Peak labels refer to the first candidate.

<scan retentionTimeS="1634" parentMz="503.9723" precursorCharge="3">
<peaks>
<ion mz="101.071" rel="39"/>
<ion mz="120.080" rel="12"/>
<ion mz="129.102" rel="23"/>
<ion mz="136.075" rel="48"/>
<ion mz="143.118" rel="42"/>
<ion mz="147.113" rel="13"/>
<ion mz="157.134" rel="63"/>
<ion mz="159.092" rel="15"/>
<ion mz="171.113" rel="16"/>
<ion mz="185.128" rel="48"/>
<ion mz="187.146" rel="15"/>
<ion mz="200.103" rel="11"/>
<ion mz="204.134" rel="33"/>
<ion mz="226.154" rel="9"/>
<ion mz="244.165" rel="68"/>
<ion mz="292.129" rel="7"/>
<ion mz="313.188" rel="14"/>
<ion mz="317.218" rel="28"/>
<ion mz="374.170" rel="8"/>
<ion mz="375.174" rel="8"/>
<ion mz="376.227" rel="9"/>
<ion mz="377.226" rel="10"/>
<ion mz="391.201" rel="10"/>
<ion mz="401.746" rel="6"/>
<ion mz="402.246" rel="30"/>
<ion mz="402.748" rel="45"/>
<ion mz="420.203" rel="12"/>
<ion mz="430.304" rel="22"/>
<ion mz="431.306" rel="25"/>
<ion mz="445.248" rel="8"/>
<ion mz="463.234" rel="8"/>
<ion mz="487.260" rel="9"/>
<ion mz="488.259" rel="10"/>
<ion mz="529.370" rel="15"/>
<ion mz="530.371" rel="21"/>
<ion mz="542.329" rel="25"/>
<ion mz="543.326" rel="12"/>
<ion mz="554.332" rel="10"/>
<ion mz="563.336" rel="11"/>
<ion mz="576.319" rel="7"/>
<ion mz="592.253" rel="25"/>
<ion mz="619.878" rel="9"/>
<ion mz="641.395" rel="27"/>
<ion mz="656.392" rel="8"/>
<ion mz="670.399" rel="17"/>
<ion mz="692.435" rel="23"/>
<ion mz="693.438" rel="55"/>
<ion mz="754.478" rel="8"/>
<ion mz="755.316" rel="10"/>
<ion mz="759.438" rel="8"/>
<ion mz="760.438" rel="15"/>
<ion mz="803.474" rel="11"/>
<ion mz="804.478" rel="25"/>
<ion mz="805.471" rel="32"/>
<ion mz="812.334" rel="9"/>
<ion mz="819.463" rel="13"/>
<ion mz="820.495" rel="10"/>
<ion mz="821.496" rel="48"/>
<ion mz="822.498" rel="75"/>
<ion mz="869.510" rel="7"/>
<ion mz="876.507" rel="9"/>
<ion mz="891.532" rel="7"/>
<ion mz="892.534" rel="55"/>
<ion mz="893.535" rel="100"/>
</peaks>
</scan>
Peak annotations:
129.102	y(1)-H2O
143.118	a(2)
147.113	y(1)
171.113	b(2)
226.154	y(2)-H2O
244.165	y(2)
542.329	y(6)
554.332	y(11)-H2O²⁺
563.336	y(11)²⁺
619.878	y(12)²⁺
641.395	y(7)
670.399	y(13)²⁺
754.478	y(8)
869.510	b(8)
Match: GLTIENKIVGGAIPK (99%)
Chemical formula: C68H120N18O20
Error: +1.6 ppm
Explained intensity: 20%
Backbone bonds with an ion: 8 of 14
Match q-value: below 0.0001
Protein match: Elongation factor G (fusA, B2UMU2)
Protein positions: 544-558
Taxon: Akkermansia muciniphila
Measured neutral mass: 1508.895 Da
Stretches of unproven order: G1-L2, E5-K7, G10-I13
Probably mixed in: IAQYVLLGK [z=2] - b(2) 185.128, y(2) 204.134, b(3) 313.188, y(3) 317.218, y(4) 430.304, y(5) 529.370, y(6) 692.435, y(7) 820.495, y(8) 891.532

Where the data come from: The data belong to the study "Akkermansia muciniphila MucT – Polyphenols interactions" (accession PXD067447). The sample under study is from Akkermansia muciniphila ATCC BAA-835. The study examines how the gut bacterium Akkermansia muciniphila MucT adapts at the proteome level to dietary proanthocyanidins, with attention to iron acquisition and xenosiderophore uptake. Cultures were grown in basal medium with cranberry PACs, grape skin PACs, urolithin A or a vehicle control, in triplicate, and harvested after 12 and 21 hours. The proteins underwent trypsin digestion. Instrument: Orbitrap Exploris 480 (fragmentation by HCD).